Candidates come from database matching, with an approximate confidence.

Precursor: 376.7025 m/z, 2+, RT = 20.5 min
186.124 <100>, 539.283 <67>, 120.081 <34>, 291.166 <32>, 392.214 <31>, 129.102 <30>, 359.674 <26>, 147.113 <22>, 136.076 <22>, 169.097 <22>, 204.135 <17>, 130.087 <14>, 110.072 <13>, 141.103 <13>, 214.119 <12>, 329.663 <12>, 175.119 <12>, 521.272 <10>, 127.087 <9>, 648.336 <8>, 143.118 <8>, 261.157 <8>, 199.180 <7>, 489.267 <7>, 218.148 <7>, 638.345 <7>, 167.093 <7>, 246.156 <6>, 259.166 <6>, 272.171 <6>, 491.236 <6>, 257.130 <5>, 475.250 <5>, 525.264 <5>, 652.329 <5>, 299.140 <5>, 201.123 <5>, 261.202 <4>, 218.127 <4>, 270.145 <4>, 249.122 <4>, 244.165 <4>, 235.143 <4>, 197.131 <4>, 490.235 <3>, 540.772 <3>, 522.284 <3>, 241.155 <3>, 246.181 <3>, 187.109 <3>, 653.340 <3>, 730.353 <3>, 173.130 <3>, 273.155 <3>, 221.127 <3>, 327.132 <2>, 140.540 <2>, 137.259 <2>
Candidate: NVFTSGK (confidence 99%)
PTMs: none | Chemical formula: C33H53N9O11 | Monoisotopic mass: 751.3865 Da | Intensity explained: 58% | Backbone bonds with an ion: 6 of 6 | Taxon: Homo sapiens | Precursor neutral mass: 751.390 Da
Fragment annotation: 120.081 immonium F | 129.102 y(1)-H2O | 130.087 y(1)-NH3 | 147.113 y(1) | 186.124 a(2) | 187.109 y(2)-NH3 | 204.135 y(2) | 214.119 b(2) | 221.127 int(FT-CO) | 249.122 int(FT) | 270.145 y(5)^2 | 273.155 y(3)-H2O | 291.166 y(3) | 392.214 y(4) | 521.272 y(5)-H2O | 539.283 y(5) | 638.345 y(6)

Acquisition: Organism of origin: Homo sapiens. Digestion: trypsin. Spectra were acquired by HCD fragmentation; the instrument was Q Exactive.